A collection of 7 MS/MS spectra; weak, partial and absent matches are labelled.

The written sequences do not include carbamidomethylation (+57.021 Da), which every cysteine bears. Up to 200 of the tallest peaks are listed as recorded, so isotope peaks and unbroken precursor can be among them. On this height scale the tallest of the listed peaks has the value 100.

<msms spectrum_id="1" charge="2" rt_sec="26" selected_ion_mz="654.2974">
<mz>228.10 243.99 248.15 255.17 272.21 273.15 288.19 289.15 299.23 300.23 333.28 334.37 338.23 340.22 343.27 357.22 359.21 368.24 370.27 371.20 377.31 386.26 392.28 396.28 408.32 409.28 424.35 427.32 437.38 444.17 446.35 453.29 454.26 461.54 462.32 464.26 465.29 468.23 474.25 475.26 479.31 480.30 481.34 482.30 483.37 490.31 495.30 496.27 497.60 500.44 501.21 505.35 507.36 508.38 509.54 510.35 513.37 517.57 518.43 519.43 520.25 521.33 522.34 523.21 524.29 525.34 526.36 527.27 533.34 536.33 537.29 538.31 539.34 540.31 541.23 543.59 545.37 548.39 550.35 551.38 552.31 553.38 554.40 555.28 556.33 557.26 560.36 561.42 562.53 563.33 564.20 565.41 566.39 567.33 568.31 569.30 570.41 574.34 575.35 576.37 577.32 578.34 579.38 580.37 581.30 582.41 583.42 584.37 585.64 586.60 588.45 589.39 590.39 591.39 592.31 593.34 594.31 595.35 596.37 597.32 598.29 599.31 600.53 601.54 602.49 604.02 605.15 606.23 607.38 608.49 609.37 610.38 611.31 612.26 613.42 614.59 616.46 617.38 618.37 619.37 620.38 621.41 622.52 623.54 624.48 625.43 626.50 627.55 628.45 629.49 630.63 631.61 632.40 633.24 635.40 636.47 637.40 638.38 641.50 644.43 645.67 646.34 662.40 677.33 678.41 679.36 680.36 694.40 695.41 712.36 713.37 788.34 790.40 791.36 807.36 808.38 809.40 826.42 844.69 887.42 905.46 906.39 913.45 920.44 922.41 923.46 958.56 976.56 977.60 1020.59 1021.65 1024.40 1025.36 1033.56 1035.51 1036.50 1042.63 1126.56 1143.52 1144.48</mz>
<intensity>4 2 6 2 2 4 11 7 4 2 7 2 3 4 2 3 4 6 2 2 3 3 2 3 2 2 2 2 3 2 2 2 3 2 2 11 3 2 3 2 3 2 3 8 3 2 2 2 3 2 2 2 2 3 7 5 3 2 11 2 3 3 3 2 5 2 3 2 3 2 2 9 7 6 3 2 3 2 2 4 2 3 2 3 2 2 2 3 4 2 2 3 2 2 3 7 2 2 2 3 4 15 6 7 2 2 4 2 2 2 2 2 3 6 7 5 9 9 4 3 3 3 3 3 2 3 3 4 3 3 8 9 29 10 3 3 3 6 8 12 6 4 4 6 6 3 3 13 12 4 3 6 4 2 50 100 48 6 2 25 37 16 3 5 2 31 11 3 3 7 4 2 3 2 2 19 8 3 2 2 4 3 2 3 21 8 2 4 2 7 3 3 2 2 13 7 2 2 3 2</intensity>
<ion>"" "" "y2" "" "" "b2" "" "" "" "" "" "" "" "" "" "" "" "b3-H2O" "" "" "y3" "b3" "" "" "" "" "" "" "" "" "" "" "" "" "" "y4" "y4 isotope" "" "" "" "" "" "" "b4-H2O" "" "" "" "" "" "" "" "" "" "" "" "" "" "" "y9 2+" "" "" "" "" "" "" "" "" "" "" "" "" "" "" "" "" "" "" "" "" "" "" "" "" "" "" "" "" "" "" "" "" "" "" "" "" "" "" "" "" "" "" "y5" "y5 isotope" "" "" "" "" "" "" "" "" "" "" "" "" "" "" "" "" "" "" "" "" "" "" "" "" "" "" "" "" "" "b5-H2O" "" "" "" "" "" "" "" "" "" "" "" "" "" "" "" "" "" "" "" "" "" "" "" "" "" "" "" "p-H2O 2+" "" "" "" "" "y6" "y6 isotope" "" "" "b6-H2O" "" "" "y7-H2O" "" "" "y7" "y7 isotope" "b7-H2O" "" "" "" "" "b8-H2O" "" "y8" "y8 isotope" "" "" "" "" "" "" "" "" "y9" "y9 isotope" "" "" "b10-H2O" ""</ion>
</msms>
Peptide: E(me)ELNETNSETK (0.45); alternatively EE(me)LNETNSETK (0.45)

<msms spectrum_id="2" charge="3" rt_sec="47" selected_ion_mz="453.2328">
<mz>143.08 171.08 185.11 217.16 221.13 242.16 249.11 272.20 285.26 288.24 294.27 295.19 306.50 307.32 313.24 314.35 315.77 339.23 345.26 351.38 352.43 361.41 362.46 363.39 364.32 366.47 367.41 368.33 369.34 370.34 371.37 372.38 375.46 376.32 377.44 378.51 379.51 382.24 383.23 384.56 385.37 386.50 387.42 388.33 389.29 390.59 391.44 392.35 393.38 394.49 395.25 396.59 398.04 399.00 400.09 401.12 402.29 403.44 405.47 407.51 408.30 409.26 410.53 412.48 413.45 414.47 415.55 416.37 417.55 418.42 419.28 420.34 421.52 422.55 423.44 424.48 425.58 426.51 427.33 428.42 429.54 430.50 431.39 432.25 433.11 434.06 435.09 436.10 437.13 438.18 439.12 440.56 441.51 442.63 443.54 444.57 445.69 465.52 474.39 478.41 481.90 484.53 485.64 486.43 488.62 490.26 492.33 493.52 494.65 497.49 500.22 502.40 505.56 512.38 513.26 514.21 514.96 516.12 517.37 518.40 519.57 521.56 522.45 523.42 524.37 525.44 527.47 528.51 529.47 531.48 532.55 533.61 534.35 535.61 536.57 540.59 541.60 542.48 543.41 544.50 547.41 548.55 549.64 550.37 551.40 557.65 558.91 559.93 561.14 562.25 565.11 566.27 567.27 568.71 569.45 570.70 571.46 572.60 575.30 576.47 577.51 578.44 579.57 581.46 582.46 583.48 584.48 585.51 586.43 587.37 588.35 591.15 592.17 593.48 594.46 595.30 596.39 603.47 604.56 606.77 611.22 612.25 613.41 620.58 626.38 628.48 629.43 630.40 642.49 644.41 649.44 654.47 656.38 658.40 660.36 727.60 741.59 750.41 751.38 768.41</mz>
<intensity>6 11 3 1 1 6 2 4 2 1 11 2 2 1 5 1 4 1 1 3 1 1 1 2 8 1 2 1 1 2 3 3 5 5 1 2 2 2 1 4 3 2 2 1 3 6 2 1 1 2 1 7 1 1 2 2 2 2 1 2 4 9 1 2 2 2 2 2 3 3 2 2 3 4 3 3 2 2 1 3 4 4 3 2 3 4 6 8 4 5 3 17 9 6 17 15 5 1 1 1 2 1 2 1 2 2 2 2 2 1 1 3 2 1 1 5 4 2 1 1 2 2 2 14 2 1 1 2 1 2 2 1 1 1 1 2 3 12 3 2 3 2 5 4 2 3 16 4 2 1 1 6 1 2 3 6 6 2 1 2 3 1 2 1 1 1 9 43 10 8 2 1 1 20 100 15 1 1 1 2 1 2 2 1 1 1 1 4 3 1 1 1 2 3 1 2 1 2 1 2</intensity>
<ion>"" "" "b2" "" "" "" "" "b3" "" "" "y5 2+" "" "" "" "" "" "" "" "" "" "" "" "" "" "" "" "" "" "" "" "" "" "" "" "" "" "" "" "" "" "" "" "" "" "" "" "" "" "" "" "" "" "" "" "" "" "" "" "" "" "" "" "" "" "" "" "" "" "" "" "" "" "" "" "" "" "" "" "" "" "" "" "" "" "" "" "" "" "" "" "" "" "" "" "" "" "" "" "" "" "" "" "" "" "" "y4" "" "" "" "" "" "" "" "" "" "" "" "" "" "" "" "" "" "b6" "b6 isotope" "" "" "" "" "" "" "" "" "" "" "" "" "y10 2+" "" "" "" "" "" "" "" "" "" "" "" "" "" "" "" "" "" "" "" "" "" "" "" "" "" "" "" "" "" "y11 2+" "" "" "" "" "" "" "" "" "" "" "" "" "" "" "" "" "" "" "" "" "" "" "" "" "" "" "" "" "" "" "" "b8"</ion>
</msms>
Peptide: ALSPGPMNPDISR as its M+3 isotope (0.99)
Cleavages seen: 5 of 12

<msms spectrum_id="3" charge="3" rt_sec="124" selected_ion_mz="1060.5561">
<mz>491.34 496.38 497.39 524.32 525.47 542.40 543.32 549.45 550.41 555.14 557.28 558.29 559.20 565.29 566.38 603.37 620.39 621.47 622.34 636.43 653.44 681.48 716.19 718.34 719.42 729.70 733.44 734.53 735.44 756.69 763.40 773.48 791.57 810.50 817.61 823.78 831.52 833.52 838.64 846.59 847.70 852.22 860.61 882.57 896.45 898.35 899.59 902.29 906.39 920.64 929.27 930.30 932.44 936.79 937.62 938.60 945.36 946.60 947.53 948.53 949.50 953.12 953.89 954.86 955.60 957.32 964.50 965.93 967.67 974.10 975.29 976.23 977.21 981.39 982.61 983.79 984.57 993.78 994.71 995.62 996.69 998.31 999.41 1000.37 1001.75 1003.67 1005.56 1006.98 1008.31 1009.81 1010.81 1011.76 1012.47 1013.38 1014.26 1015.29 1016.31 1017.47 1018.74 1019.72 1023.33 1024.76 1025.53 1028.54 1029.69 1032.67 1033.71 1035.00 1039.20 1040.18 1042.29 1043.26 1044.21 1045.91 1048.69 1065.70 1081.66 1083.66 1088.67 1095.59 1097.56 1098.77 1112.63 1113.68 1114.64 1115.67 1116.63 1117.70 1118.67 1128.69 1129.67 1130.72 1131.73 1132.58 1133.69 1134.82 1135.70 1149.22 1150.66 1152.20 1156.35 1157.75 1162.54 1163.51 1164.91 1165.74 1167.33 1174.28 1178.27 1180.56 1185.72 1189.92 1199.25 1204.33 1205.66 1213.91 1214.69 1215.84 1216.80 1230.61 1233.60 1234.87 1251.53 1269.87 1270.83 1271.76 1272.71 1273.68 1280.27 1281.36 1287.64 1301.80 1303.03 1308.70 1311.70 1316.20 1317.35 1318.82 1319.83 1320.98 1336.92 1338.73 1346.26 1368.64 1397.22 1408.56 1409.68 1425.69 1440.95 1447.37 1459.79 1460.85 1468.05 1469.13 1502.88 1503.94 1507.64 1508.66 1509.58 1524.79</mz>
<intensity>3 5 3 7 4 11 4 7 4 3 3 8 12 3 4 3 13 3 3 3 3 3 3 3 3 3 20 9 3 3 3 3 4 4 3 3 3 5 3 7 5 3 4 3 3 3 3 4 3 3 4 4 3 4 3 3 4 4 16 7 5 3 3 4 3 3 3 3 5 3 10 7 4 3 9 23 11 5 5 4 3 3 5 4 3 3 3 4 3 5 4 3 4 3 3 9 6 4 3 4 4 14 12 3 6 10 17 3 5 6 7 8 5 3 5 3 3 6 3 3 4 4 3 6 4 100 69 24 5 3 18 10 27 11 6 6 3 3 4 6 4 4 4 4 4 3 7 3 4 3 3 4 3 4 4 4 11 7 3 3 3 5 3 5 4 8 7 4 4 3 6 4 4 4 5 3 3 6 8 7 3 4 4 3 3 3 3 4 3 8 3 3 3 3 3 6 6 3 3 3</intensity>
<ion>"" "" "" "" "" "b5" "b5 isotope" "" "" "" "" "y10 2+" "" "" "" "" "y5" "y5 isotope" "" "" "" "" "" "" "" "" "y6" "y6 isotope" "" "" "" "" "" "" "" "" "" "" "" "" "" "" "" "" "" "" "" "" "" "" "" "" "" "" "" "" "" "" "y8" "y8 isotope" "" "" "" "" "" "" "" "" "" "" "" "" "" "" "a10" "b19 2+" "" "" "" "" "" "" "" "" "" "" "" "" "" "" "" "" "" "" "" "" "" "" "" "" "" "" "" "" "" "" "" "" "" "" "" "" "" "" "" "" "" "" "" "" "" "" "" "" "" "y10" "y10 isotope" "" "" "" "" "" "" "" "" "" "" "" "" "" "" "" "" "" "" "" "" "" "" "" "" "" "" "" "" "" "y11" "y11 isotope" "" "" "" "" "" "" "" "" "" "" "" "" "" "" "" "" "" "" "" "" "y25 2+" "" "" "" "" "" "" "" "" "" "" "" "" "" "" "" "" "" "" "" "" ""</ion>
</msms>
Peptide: LLLTTP(ox)GINAASGEYEDFGVPATILANFLR (0.30); alternatively anything else (0.70)

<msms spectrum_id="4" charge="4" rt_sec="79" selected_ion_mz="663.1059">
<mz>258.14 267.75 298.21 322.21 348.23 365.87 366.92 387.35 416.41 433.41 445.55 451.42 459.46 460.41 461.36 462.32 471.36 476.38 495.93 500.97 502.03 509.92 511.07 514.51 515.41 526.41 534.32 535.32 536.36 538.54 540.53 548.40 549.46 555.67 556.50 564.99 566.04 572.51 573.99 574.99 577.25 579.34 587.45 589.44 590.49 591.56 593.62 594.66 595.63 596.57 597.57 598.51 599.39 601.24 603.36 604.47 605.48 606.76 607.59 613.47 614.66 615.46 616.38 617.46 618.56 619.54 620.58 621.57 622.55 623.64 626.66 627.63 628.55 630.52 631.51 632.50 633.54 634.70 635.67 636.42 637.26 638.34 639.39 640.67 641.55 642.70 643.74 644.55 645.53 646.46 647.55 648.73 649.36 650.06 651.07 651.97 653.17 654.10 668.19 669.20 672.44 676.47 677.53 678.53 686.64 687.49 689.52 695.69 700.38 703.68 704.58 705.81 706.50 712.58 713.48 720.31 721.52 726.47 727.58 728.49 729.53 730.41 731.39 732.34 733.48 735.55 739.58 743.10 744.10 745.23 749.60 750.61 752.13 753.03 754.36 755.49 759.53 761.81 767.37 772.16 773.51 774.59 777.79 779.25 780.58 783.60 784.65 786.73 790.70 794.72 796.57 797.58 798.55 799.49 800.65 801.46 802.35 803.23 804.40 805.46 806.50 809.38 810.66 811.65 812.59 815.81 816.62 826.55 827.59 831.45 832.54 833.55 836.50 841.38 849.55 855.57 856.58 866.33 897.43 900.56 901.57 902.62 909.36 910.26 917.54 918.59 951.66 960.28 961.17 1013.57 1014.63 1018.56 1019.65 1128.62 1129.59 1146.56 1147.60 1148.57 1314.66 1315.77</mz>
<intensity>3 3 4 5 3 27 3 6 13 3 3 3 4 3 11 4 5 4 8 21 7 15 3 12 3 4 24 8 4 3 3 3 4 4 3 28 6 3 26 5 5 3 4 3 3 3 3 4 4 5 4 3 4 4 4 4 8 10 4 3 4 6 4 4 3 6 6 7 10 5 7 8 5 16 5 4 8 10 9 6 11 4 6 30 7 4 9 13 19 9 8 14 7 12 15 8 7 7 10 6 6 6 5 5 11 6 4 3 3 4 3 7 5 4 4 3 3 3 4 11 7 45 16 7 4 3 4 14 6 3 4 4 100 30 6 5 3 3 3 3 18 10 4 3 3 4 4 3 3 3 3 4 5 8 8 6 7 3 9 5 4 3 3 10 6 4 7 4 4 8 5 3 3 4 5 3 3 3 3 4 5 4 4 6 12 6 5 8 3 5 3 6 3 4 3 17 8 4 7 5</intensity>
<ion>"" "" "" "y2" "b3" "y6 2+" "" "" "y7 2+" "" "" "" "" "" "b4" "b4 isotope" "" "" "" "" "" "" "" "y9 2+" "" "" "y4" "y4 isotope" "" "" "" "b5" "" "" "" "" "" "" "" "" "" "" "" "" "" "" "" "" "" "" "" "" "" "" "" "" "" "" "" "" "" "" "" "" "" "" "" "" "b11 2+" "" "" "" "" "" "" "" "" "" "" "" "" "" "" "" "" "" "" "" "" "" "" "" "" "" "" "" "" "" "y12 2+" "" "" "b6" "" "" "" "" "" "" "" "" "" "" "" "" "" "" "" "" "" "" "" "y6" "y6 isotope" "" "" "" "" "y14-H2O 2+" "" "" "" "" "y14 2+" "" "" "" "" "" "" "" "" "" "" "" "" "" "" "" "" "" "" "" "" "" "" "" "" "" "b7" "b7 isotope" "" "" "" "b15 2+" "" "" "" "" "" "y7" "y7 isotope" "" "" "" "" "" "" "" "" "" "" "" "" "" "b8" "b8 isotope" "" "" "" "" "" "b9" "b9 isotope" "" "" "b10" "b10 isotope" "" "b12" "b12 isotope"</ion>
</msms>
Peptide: LAYLSQQLTQPAPPLPVTPVPDM(ox)R as its M+1 isotope (0.90); alternatively LAYLSQQLTQPAPPLPVTPVP(ox)DMR as its M+1 isotope (0.05)
Cleavages seen: 15 of 23

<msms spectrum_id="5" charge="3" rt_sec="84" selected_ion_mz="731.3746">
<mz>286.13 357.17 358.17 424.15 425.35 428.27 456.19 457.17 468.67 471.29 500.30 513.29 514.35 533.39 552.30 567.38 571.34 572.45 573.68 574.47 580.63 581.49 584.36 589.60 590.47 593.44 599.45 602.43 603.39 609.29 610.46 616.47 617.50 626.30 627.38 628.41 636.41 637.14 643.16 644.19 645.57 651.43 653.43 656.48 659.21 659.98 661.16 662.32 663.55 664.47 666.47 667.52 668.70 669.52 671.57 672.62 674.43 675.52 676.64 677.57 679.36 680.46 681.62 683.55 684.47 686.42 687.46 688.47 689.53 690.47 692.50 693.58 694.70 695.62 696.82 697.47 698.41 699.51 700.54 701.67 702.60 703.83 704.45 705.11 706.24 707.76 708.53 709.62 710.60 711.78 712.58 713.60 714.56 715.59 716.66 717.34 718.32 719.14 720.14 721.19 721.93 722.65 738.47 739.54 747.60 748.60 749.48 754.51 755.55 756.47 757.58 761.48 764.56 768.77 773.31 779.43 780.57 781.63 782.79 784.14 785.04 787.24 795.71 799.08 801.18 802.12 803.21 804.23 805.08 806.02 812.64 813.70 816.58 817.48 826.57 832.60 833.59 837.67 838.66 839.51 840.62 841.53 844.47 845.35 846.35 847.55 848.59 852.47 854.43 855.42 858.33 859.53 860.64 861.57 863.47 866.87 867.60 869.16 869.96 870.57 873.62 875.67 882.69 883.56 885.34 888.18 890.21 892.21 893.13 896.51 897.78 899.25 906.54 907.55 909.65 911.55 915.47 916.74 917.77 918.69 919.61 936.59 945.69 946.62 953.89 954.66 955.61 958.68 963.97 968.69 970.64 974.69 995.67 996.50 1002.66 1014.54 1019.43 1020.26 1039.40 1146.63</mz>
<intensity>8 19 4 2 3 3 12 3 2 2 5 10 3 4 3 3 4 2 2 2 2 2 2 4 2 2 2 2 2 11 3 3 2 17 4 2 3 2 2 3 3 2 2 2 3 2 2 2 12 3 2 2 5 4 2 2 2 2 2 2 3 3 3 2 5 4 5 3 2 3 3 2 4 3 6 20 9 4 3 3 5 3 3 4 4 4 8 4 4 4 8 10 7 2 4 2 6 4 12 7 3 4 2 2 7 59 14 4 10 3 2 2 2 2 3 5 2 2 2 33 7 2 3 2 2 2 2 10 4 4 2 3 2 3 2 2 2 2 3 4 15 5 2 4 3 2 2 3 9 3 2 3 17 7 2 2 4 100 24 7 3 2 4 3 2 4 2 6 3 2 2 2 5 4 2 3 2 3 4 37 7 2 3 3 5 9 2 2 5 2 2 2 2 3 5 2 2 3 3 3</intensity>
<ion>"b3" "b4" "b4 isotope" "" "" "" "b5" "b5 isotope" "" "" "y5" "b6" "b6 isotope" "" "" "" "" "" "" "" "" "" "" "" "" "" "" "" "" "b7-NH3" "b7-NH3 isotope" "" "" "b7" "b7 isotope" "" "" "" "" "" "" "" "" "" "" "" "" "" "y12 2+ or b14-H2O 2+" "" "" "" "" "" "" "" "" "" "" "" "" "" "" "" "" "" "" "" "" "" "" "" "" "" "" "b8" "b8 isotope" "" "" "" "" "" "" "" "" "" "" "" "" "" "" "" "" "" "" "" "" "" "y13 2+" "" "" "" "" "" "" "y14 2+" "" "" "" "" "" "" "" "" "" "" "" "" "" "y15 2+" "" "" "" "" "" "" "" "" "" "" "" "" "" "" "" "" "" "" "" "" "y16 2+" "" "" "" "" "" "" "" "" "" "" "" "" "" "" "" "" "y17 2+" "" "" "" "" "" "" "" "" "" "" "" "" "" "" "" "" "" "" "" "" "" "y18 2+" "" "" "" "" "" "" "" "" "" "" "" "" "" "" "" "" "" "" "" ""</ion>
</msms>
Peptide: (+26)-AGMAVGLAGLFLESHPDPANAK (0.90)
Precursor mass error: -3.5 ppm
Cleavages seen: 8 of 21

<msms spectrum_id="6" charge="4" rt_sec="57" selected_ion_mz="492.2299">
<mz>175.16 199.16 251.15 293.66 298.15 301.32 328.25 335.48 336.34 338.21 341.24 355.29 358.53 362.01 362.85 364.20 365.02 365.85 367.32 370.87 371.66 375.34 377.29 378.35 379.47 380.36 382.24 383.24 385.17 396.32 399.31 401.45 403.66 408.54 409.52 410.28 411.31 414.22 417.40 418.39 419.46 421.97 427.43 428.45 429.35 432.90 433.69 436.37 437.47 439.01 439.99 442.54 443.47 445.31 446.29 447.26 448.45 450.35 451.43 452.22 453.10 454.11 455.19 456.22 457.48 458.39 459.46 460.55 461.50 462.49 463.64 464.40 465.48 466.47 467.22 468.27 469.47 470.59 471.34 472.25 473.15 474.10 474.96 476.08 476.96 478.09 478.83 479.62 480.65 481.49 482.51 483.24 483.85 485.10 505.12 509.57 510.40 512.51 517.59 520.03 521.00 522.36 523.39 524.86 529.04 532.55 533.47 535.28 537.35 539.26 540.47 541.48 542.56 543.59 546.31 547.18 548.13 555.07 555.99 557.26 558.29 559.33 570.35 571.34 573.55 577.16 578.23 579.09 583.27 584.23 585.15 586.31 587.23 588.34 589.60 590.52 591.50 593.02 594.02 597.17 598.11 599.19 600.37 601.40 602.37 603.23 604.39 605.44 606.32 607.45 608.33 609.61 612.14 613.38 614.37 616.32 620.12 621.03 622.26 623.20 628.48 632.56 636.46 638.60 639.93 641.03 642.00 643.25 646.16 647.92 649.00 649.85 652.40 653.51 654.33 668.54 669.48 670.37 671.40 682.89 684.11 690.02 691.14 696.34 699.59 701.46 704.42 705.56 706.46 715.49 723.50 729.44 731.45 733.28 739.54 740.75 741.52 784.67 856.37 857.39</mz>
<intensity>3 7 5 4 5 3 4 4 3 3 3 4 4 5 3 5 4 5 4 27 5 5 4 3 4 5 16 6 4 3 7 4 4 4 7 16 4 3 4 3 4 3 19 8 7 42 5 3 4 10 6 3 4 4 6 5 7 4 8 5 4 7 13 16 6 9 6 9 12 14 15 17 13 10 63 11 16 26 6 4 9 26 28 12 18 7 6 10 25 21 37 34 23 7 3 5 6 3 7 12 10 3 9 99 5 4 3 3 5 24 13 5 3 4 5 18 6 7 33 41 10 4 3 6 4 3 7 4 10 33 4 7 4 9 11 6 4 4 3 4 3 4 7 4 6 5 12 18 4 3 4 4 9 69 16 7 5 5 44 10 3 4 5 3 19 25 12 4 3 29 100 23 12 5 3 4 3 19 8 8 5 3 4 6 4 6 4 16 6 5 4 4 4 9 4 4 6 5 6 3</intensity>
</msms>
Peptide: unassigned

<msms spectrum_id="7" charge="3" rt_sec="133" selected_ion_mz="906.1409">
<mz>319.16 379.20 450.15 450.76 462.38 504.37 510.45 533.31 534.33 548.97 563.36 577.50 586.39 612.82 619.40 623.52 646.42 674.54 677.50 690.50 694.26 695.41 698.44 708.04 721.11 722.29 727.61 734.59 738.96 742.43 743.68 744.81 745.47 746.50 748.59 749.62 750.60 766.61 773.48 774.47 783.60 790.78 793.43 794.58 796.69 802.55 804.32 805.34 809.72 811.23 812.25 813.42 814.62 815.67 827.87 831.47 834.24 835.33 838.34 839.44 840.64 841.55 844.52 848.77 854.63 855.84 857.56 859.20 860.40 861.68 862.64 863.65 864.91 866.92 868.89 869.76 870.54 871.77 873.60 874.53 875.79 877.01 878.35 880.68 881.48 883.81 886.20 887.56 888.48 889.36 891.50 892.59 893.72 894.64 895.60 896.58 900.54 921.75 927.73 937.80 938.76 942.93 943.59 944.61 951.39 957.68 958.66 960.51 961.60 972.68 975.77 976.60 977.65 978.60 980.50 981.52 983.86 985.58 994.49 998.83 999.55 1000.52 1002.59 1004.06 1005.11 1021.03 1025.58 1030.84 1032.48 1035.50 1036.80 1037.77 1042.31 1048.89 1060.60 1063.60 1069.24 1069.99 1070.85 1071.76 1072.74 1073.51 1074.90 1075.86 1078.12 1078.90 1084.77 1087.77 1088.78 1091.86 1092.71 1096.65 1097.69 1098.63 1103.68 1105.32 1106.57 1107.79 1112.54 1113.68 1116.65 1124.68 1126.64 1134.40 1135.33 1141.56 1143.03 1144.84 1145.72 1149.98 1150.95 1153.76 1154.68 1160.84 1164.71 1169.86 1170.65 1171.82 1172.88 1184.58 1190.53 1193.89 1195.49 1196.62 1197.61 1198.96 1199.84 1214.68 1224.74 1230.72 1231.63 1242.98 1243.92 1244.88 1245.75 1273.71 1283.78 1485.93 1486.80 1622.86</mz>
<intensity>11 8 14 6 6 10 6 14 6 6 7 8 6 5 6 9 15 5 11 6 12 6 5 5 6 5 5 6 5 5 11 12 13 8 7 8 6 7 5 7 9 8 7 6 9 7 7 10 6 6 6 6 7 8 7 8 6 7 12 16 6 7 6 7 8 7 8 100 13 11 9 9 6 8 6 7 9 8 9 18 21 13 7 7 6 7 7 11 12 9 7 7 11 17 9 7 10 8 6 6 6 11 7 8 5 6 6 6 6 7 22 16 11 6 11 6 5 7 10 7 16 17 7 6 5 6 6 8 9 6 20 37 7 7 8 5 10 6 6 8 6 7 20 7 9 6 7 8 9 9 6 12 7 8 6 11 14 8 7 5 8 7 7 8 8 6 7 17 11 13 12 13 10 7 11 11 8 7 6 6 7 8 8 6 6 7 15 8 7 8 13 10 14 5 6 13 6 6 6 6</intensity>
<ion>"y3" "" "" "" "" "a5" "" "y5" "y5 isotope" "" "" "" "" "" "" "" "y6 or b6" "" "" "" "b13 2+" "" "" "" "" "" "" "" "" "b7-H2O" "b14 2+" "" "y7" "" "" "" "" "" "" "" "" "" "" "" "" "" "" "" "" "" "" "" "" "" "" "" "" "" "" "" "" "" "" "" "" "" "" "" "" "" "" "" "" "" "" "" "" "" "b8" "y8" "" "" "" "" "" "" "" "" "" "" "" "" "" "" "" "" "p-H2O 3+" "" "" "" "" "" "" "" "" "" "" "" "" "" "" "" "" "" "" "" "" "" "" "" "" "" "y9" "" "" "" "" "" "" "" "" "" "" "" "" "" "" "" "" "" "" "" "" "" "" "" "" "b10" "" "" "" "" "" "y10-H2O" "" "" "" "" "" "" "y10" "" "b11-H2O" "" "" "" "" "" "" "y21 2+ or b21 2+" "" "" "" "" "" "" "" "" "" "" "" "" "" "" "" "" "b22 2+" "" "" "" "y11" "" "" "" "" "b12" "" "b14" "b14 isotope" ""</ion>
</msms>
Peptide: LTGFLNNITLGELVN(deam)NQEVLDVSGR (0.65); alternatively LTGFLNNITLGELVNNQ(deam)EVLDVSGR (0.15); alternatively LTGFLNNITLGELVNN(deam)QEVLDVSGR (0.10)

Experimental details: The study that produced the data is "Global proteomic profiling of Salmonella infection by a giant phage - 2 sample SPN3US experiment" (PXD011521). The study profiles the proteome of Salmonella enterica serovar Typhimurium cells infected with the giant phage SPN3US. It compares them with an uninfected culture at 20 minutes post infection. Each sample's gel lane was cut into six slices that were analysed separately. Cleavage enzyme: trypsin. Run on LTQ Orbitrap Velos. The fragment scans are low resolution (about ±0.5 m/z).